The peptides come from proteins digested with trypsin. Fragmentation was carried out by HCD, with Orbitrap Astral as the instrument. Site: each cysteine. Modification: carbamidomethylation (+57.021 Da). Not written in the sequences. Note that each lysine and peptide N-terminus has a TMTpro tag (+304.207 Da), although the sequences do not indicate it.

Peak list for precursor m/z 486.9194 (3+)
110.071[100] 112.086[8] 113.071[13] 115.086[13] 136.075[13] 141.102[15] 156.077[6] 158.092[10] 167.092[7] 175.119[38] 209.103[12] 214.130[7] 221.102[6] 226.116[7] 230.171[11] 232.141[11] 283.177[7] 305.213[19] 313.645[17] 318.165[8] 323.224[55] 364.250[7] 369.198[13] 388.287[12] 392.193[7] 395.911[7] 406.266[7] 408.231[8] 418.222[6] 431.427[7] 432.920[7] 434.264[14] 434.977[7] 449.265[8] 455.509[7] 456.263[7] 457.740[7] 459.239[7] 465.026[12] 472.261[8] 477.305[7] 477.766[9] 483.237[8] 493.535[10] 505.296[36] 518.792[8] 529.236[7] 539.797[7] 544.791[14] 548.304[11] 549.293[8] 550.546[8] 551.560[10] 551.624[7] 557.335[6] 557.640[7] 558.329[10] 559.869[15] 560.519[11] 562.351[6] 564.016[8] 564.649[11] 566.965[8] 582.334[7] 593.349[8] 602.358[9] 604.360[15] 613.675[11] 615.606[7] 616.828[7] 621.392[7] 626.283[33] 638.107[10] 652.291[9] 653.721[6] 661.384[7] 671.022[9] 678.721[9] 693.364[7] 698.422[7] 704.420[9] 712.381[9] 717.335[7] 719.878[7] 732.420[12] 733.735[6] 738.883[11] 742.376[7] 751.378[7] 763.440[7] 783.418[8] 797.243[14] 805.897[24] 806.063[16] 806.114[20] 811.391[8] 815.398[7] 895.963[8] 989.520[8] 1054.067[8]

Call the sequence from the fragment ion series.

The 3+ precursor ion, m/z 486.9194, has neutral mass 1457.736 Da.

y-ion series, C-terminus onward, starting at 19.018 (water plus a proton):
y1 175.119: +156.101 = R
y3 369.198: +194.079 = perhaps G + H (order unknown)
y4 529.236: +160.038 = C(+57.02)
y5 626.283: +97.047 = P
From the last y ion to the intact peptide (MH+): 832.46 = a gap that this step does not resolve

From the N-terminus, the b series, with one proton (1.007) as its origin:
b1 434.264: +433.257 = E with the terminal +304.21
b2 505.296: +71.032 = A
b3 604.360: +99.064 = V
b4 732.420: +128.060 = Q

b 732.420 plus y 626.283 differs from the neutral mass plus two protons by 101.05 = T

What the steps support is EAVQTPC<gap 194.079>R; they leave the rest open.

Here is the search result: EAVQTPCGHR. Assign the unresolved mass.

The gap of 194.079 is GH, calculated 194.080.
Peptide mass: 1457.737 Da (calculated).

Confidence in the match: 99%
Interpreted peaks: 110.071 = immonium H; 112.086 = immonium R-17; 158.092 = y1-17; 175.119 = y1; 305.213 = cleaved tag; 313.645 = y5^2+; 369.198 = y3; 406.266 = a1; 434.264 = b1; 477.305 = a2; 505.296 = b2; 529.236 = y4; 604.360 = b3; 626.283 = y5; 732.420 = b4